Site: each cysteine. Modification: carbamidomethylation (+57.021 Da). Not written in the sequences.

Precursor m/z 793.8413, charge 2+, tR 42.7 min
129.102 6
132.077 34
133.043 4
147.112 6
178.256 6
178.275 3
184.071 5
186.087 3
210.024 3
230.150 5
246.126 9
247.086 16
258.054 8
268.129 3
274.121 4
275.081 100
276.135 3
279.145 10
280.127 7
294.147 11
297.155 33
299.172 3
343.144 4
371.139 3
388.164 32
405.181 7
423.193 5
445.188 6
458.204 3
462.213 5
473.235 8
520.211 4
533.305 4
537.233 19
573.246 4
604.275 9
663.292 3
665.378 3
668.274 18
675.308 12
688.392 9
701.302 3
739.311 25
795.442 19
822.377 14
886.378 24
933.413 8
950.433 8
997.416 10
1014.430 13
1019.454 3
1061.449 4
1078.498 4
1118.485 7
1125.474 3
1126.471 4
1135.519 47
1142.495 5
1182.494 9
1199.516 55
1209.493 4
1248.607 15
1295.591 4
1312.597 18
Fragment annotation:
mz,ion
147.112,y1
294.147,y2
423.193,y3
537.233,y4
668.274,y5
739.311,y6
886.378,y7
1014.430,y8
1142.495,y9
1199.516,y10
1312.597,y11
275.081,b2
388.164,b3
445.188,b4
573.246,b5
701.302,b6
129.102,y1-H2O
230.150,y2-CH4SO
276.135,y2-H2O
405.181,y3-H2O
473.235,y4-CH4SO
520.211,y4-NH3
604.275,y5-CH4SO
675.308,y6-CH4SO
822.377,y7-CH4SO
950.433,y8-CH4SO
997.416,y8-NH3
1078.498,y9-CH4SO
1125.474,y9-NH3
1135.519,y10-CH4SO
1182.494,y10-NH3
1248.607,y11-CH4SO
258.054,b2-NH3
371.139,b3-NH3
247.086,a2
186.087,internal GQ
246.126,internal CI-CO
274.121,internal CI
299.172,internal IGQ
133.043,Imm-C(cam)
1126.471,y9-NH3 isotope
Top hit: NCIGQQFAMNEM[Oxidation]K - 99%
PTMs: oxidation on M12; Molecular formula: C64H103N19O22S3; Calculated mass: 1585.6687 Da; Error: -0.4 ppm; Share of listed intensity explained: 75%; Cleavages seen: 11 of 12; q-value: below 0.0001; From protein: Cytochrome P450 4B1 (Cyp4b1, Q64462)

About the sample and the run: Biological source: Mus musculus. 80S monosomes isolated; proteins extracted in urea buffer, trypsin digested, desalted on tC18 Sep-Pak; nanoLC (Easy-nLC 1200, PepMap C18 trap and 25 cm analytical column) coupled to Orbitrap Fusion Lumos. The sample: material: kidney; time: adult; extract: 80S ribosome (monosome) proteins. Cleavage enzyme: trypsin. Instrument: Orbitrap Fusion Lumos (fragmentation by HCD).